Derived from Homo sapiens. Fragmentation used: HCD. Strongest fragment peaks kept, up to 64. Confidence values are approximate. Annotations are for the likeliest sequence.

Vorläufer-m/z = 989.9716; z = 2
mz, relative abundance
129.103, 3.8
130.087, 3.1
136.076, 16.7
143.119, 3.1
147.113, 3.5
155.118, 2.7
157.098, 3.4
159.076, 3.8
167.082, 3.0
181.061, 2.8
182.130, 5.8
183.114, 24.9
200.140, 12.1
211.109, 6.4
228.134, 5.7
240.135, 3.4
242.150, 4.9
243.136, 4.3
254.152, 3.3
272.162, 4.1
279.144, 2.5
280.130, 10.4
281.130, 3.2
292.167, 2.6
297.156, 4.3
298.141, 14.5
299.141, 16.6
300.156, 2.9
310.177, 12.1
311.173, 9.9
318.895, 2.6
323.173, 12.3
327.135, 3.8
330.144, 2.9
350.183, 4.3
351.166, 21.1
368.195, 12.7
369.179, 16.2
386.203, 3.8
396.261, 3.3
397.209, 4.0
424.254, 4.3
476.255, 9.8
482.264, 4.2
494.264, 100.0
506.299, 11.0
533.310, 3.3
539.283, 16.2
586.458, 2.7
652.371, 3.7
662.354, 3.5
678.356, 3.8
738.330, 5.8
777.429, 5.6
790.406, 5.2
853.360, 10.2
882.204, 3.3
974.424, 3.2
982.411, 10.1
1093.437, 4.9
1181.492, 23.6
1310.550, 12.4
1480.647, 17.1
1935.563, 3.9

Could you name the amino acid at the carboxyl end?
K, lysine.

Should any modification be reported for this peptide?
No, there is none to report.

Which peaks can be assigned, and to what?
ion	m/z
y1-H2O	129.103
y1-NH3	130.087
imm. Y	136.076
y1	147.113
int SA	159.076
a2	200.140
b2-NH3	211.109
b2	228.134
int ALG	242.150
int LE	243.136
int SAL-H2O	254.152
int SAL	272.162
y2-H2O	292.167
b3-H2O	297.156
b3-NH3	298.141
int GLE	300.156
y2	310.177
b4-H2O	368.195
b4-NH3	369.179
b4	386.203
y3	397.209
y4-H2O	476.255
b5-NH3	482.264
y4	494.264
b6-NH3	539.283
b7-NH3	652.371
y6	738.330
y7	853.360
y8	982.411
y9-NH3	1093.437
y10	1181.492
y11	1310.550
y13	1480.647

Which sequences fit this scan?
QVSALGLEAQEDEDPSYK [99%]

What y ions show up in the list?
y1, y2, y3, y4, y6, y7, y8, y10, y11 and y13.

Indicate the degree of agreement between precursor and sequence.
The calculated m/z is 989.9656, so the error is +6.0 ppm.